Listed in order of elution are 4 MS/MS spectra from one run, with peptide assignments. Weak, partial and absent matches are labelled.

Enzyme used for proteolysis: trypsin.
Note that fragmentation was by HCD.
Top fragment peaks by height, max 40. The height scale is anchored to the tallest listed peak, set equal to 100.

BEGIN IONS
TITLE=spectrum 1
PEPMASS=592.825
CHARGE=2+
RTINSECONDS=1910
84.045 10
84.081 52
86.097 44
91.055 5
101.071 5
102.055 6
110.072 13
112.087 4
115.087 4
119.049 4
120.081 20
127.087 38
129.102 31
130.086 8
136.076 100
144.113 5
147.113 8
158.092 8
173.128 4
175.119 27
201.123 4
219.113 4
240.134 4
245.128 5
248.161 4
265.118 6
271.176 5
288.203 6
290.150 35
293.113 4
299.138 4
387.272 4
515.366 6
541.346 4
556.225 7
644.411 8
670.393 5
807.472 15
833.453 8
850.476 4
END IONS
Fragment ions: no assignments
Candidate: no peptide assigned
Precursor neutral mass: 1183.635 Da

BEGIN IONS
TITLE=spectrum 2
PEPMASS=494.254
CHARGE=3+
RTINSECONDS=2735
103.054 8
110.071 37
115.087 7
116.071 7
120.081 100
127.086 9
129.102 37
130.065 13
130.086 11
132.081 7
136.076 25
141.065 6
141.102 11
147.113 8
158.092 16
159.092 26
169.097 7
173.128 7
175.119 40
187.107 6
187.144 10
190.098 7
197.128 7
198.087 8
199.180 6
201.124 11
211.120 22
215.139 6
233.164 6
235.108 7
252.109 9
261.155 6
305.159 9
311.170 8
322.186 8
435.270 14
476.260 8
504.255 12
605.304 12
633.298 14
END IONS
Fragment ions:
mz,ion
120.081,F immonium
158.092,y1-NH3
175.119,y1
211.120,b2-NH3
305.159,y2-NH3
311.170,y5^2
322.186,y2
435.270,y3
476.260,a4
504.255,b4
605.304,a5
633.298,b5
Candidate: ARFEELNADLFR - moderate
Precursor neutral mass: 1479.740 Da

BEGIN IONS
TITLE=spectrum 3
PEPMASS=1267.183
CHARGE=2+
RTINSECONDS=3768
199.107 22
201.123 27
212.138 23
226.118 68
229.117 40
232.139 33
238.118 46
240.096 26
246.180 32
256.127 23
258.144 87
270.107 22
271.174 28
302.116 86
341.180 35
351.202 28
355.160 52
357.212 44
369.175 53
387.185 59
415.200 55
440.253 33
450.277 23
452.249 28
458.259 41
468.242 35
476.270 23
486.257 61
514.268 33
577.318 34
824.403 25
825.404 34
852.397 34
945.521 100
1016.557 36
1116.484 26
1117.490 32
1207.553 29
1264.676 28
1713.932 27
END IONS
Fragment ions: no assignments
Candidate: unassigned
Precursor neutral mass: 2532.351 Da

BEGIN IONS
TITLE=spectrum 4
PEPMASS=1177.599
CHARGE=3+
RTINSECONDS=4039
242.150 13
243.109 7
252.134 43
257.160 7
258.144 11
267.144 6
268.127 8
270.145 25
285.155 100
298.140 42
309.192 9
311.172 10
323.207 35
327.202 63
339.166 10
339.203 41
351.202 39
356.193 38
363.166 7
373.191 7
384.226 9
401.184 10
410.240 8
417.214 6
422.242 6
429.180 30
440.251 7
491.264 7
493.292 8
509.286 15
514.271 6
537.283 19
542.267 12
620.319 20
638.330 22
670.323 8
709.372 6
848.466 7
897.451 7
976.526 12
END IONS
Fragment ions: no assignments
Candidate: no reliable match
Precursor neutral mass: 3529.775 Da